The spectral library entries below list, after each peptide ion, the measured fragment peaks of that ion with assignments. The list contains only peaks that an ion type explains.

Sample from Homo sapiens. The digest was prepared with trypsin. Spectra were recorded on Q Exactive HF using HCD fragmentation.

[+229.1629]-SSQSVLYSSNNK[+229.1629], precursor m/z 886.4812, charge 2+
-----
230.169|1000 = cleaved tag
317.202|389 = b1+
376.275|273 = y1+
532.291|197 = b3+
619.324|206 = b4+
691.391|187 = y4+
718.395|223 = b5+
778.422|431 = y5+
831.476|432 = b6+
877.467|345 = precursor-H2O++
941.484|407 = y6+
994.538|202 = b7+
1054.569|355 = y7+
1153.638|182 = y8+
1240.677|219 = y9+
-----
ID confidence: 99%